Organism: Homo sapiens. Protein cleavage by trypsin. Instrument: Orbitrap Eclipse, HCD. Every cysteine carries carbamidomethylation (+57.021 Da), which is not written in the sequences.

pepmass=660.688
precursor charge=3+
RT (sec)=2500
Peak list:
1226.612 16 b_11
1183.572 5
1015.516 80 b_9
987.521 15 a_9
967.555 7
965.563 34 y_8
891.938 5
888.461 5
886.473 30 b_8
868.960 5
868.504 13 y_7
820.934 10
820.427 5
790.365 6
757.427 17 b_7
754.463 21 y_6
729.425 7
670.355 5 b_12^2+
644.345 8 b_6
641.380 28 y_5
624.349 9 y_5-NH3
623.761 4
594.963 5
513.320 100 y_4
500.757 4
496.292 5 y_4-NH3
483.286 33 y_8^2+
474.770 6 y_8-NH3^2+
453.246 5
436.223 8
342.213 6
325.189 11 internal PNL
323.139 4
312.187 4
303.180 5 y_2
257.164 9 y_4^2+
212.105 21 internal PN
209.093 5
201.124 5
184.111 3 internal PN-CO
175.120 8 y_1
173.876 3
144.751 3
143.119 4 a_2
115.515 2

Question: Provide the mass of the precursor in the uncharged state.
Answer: A neutral mass of 1979.042 Da follows from (m/z − 1.00728) × 3.

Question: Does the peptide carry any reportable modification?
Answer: Negative.

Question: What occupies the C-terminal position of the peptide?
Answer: Arginine, symbol R.

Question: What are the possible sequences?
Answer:
#1 GIERSTLEEPNLQPLQR, 0.99

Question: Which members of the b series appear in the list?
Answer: b6, b7, b8, b9, b11 and b12.

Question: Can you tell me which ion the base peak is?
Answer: Peak at m/z 513.320, assigned y_4: the last 4 residues (PLQR), charge 1+.

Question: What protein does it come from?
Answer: Coiled-coil domain-containing protein 80 (CCDC80, Q76M96), residues 60 to 76.

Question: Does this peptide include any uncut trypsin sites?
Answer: 1 missed: after R4.